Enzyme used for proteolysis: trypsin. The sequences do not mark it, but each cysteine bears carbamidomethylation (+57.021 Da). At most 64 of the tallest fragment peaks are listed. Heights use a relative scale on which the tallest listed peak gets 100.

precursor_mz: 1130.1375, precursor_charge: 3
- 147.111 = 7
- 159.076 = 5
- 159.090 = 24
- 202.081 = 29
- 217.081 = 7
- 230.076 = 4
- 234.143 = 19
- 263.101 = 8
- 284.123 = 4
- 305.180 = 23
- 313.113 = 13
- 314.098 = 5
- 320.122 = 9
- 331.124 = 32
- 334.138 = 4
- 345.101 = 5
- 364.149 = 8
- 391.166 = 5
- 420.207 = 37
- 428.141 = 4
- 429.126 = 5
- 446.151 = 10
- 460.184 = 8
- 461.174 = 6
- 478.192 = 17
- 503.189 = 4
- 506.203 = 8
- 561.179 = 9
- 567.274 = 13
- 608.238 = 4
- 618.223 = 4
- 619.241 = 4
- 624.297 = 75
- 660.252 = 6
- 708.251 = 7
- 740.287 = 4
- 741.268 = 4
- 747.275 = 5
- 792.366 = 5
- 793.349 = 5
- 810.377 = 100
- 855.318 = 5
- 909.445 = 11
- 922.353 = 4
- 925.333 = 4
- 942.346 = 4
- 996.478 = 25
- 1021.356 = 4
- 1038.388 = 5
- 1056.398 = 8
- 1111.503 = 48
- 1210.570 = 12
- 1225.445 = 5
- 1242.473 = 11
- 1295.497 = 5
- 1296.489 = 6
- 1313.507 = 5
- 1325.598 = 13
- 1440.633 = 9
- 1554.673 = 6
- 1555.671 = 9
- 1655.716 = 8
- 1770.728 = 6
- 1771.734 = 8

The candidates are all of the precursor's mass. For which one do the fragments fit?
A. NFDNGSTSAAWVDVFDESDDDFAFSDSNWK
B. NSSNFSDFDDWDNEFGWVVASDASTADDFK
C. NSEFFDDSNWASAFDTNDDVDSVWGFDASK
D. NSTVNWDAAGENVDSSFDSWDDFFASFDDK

C = NSEFFDDSNWASAFDTNDDVDSVWGFDASK. b and y ions matched to peaks: 1 for A, 3 for B, 25 for C and 2 for D.

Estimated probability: 99%
Marked peaks: 147.111 -> y1, 159.076 -> int AS, 159.090 -> imm W, 202.081 -> b2, 217.081 -> int SE, 230.076 -> int ND, 234.143 -> y2, 263.101 -> int FD, 305.180 -> y3, 313.113 -> b3-18, 314.098 -> b3-17, 320.122 -> int GFD, 331.124 -> b3, 334.138 -> int AFD, 345.101 -> int NDD, 364.149 -> int SEF, 420.207 -> y4, 446.151 -> int DTND, 460.184 -> b4-18, 478.192 -> b4, 503.189 -> int DSNW, 506.203 -> int WGFD, 567.274 -> y5, 608.238 -> b5-17, 624.297 -> y6, 740.287 -> b6, 792.366 -> y7-18, 793.349 -> y7-17, 810.377 -> y7, 855.318 -> b7, 909.445 -> y8, 942.346 -> b8, 996.478 -> y9, 1038.388 -> b9-18, 1056.398 -> b9, 1111.503 -> y10, 1210.570 -> y11, 1225.445 -> b10-17, 1242.473 -> b10, 1295.497 -> b11-18, 1296.489 -> b11-17, 1313.507 -> b11, 1325.598 -> y12, 1440.633 -> y13, 1554.673 -> y14, 1555.671 -> y14 13C, 1655.716 -> y15, 1770.728 -> y16, 1771.734 -> y16 13C